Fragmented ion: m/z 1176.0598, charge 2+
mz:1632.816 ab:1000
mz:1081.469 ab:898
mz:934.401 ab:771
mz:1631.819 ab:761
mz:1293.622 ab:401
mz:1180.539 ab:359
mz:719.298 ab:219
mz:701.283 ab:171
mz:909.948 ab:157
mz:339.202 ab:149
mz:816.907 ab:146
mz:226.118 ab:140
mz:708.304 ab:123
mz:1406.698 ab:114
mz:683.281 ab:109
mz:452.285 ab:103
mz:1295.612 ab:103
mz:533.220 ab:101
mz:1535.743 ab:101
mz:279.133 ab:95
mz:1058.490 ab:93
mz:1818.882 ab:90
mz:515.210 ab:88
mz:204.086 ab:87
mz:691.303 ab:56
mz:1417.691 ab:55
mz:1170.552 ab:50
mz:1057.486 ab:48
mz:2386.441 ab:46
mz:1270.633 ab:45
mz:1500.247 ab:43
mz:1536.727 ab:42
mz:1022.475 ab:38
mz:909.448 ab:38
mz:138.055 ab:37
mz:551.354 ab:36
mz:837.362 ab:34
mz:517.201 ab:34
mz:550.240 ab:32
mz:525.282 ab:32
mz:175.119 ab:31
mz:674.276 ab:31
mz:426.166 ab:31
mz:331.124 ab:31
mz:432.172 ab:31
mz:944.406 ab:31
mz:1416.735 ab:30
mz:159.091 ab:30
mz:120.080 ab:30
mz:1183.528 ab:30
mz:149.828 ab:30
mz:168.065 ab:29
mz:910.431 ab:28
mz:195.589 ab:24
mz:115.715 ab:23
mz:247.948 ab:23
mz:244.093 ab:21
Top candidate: TTSGGEWPQ(deam)ILVFPEGTC(cam)TNR
ID confidence: 0.90
Modifications: deamidation on Q9 and carbamidomethylation on C18
Molecular formula: C102H155N27O35S
Calculated mass: 2350.0900 Da
Precursor mass error: +6.4 ppm
Explained intensity: 70%
Bond coverage: 12 of 20
Protein: Lysophosphatidylcholine acyltransferase 2 (LPCAT2, Q7L5N7)
Organism: Homo sapiens
Neutral mass: 2350.105 Da
Order taken from the database: T1-E6, G16-T17, C18-N20
Peak assignments: [(120.080, "imm. F"), (159.091, "imm. W"), (175.119, "y(1)"), (244.093, "internal-GGE"), (331.124, "internal-SGGE"), (515.210, "b(6)-H2O"), (533.220, "b(6)"), (550.240, "y(4)"), (691.303, "a(7)"), (701.283, "b(7)-H2O"), (708.304, "y(6)"), (719.298, "b(7)"), (816.907, "y(14)^2"), (837.362, "y(7)"), (909.948, "y(15)^2"), (934.401, "y(8)"), (1022.475, "y(18)-H2O^2"), (1058.490, "b(10)"), (1081.469, "y(9)"), (1180.539, "y(10)"), (1270.633, "b(12)"), (1293.622, "y(11)"), (1406.698, "y(12)"), (1417.691, "b(13)"), (1535.743, "y(13)"), (1632.816, "y(14)"), (1818.882, "y(15)")]

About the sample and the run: The biological material was derived from Homo sapiens. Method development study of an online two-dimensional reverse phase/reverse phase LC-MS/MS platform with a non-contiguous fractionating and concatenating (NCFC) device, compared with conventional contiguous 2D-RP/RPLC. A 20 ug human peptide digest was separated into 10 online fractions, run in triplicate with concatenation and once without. Recorded for this sample: fraction: 02. Enzymatic digestion was performed using trypsin. The data were collected using HCD fragmentation.